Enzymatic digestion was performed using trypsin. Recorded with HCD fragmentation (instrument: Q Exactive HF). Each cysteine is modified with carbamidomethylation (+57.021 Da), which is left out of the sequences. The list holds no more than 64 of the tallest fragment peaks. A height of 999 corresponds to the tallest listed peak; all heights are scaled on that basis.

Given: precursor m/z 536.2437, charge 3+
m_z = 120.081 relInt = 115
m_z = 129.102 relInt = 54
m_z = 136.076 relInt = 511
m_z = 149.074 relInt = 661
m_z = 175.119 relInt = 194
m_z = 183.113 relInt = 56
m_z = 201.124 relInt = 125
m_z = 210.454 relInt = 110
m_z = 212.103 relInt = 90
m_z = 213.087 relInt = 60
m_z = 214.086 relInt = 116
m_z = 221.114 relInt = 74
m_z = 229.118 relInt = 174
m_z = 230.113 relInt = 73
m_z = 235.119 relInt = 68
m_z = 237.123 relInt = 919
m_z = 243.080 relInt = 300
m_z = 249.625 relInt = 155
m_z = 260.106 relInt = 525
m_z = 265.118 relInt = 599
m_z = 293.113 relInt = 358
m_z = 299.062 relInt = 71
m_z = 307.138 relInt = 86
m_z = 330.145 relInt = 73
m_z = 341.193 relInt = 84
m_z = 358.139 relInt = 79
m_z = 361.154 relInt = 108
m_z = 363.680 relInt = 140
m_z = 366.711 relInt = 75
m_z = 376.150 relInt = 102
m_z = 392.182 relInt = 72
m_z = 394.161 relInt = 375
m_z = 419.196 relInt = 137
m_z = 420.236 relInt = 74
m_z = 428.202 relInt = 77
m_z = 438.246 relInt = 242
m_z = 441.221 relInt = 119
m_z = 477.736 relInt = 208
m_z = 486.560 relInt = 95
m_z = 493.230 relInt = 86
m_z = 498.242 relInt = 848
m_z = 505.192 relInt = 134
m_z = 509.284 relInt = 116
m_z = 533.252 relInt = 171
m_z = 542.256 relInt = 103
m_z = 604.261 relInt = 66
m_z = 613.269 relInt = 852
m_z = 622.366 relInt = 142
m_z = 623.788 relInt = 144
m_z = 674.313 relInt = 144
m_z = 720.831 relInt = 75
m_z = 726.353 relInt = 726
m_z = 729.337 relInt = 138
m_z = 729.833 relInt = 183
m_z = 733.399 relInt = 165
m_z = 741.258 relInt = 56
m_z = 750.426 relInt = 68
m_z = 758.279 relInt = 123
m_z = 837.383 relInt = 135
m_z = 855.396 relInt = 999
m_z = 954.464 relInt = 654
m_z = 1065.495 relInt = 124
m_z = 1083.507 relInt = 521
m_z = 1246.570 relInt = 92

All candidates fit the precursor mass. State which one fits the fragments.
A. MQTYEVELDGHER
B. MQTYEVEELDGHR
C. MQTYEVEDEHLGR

A fits best. Compare the matched b and y ions: 20 for A, 14 for B and 14 for C.

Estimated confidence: almost certain
Peak labels: 855.40 = y7; 237.12 = int TY-CO; 613.27 = y5; 498.24 = y4; 726.35 = y6; 954.46 = y8; 265.12 = int TY; 260.11 = b2; 1083.51 = y9; 136.08 = imm(Y); 394.16 = int TYE; 293.11 = int YE; 243.08 = b2-NH3; 477.74 = y8++; 175.12 = y1; 729.83 = y12-NH3++; 229.12 = int EV; 533.25 = y9-H2O++; 249.63 = y4++; 674.31 = y11++; 623.79 = y10++; 363.68 = y6++; 729.34 = y12-H2O++; 419.20 = y7-H2O++; 837.38 = y7-H2O; 201.12 = int EV-CO; 1065.50 = y9-H2O; 441.22 = y3; 361.15 = b3; 542.26 = y9++; 376.15 = int TYE-H2O; 1246.57 = y10; 212.10 = int QT-H2O; 307.14 = y5++; 493.23 = int TYEV; 428.20 = y7++; 221.11 = y3++; 230.11 = int QT; 392.18 = int YEV
Apparently also in the isolation window: FM[Oxidation]NEYGVQLAPHGK/3 at m/z 536.26, with 341.19 = y3; 438.25 = y4; 509.28 = y5; 622.37 = y6; 750.43 = y7; 758.28 = b6